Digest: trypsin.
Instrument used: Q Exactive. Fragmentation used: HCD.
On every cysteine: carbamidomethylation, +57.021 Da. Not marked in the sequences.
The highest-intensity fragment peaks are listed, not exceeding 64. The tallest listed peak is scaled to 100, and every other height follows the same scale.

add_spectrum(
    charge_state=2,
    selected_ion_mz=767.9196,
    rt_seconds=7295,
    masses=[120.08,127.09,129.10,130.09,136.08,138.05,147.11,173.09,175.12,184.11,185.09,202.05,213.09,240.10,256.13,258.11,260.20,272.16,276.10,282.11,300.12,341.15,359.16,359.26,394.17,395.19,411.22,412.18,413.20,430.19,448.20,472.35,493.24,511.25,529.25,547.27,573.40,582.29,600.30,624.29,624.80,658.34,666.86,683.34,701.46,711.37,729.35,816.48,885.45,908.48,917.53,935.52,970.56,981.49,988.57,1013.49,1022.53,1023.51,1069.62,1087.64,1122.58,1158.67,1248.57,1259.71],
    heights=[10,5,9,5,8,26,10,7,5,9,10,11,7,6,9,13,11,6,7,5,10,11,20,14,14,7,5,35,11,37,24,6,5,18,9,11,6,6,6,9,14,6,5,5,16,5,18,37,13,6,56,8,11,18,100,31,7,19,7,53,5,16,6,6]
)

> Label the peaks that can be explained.
988.57 (y10) | 917.53 (y9) | 1087.64 (y11) | 816.48 (y8) | 430.19 (b5-H2O) | 448.20 (b5) | 359.16 (b4-H2O) | 701.46 (y7) | 1158.67 (y12) | 359.26 (y3) | 258.11 (b3-H2O) | 547.27 (b6) | 970.56 (y10-H2O) | 260.20 (y2) | 147.11 (y1) | 129.10 (y1-H2O) | 1069.62 (y11-H2O) | 173.09 (internal TA) | 573.40 (y5) | 472.35 (y4) | 272.16 (internal TAV) | 600.30 (b7-H2O) | 130.09 (y1-NH3)

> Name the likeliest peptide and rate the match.
SSTTAVATN[+0.9840]GATIVLK, probability 99%

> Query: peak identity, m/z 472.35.
The ion observed at m/z 472.35 is y4. It represents the last 4 residues (IVLK), charge 1+.

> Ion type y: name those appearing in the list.
y1, y2, y3, y4, y5, y7, y8, y9, y10, y11 and y12.

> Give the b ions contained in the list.
b5 and b6.

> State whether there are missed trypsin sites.
No, none.